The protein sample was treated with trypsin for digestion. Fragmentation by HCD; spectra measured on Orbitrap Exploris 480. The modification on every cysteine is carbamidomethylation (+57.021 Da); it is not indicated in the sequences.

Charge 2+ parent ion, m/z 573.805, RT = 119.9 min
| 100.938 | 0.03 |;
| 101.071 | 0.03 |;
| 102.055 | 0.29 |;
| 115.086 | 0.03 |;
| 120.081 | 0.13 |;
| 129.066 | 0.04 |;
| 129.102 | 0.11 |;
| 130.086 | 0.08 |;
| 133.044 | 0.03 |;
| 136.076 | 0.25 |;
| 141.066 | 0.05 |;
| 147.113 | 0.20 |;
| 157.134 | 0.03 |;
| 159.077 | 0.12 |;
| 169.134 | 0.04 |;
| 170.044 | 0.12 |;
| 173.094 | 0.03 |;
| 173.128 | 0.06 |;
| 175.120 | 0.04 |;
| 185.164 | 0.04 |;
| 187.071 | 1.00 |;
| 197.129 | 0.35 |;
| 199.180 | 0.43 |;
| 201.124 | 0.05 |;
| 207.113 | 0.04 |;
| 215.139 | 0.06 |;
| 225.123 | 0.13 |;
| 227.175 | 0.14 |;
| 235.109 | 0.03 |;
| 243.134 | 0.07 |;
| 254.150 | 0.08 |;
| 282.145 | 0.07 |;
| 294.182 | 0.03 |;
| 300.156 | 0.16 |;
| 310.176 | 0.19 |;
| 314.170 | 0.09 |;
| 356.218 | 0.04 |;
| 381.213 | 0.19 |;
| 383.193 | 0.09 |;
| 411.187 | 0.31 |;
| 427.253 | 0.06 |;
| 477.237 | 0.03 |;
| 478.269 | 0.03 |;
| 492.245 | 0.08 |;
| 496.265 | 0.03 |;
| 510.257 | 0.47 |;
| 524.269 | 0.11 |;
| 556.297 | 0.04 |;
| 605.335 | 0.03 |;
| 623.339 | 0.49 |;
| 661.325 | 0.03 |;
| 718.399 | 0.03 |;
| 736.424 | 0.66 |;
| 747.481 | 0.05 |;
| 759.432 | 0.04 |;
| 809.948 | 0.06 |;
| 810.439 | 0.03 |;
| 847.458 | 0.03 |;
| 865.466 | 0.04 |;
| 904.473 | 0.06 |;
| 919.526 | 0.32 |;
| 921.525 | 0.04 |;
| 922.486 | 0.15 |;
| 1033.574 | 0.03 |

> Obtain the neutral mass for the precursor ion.
That works out to 1145.595 Da: (m/z − 1.00728) × 2.

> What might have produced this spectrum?
[Gln->pyro-Glu]-QIGELIEAYK
Assignment confidence: 0.99

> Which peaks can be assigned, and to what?
- 147.11: y1
- 310.18: y2
- 381.21: y3
- 510.26: y4
- 623.34: y5
- 736.42: y6
- 865.47: y7
- 922.49: y8
- 225.12: b2
- 282.15: b3
- 411.19: b4
- 524.27: b5
- 129.10: y1-H2O
- 130.09: y1-NH3
- 492.25: y4-H2O
- 605.34: y5-H2O
- 847.46: y7-H2O
- 904.47: y8-H2O
- 207.11: b2-H2O
- 197.13: a2
- 254.15: a3
- 383.19: a4
- 159.08: internal GE-CO
- 187.07: internal GE
- 199.18: internal LI-CO
- 215.14: internal EL-CO
- 227.18: internal LI
- 235.11: internal AY
- 243.13: internal EL
- 300.16: internal IGE
- 314.17: internal IEA
- 356.22: internal ELI
- 427.25: internal LIEA
- 477.24: internal IEAY
- 101.07: immonium Q
- 102.06: immonium E
- 136.08: immonium Y

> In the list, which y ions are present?
y1, y2, y3, y4, y5, y6, y7 and y8.

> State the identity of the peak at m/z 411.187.
The ion b4 gives the peak at m/z 411.187; it corresponds to the first 4 residues (QIGE), charge 1+.

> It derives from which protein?
DNA-directed RNA polymerase subunit beta (rpoB, Q1MIE9, Rhizobium johnstonii), residues 1149 to 1158 (not unique: other genes encoding it, 1).

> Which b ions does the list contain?
b2, b3, b4 and b5.